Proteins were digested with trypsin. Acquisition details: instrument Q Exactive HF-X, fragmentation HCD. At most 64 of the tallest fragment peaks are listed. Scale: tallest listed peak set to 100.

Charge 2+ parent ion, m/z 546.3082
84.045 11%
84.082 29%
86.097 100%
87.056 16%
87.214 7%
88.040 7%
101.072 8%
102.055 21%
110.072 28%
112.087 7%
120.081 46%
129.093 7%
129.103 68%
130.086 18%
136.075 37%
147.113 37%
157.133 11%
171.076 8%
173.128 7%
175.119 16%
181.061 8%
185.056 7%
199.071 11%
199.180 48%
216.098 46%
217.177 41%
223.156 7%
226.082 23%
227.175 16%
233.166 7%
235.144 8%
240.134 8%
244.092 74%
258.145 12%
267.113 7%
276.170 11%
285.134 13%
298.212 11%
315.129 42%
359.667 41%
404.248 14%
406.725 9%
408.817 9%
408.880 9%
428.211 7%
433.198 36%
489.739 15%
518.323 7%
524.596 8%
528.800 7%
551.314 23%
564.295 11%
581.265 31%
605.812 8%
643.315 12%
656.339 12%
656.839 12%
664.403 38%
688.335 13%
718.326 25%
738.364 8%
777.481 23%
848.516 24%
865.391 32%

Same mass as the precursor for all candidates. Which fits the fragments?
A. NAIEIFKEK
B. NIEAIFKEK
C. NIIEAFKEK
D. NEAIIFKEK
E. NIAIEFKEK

Answer: D

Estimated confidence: confident
Peak identities: 84.05 is Imm-E-H2O | 84.08 is Imm-K-NH3 | 86.10 is Imm-L/I | 87.06 is a1 | 102.06 is Imm-E | 120.08 is Imm-F | 129.10 is y1-H2O | 130.09 is y1-NH3 | 147.11 is y1 | 199.18 is internal-II-CO | 216.10 is a2 | 226.08 is b2-H2O | 227.18 is internal-II | 244.09 is b2 | 258.15 is y2-H2O | 276.17 is internal-FK | 298.21 is internal-AII | 315.13 is b3 | 404.25 is y3 | 428.21 is b4 | 551.31 is y4 | 664.40 is y5 | 777.48 is y6 | 848.52 is y7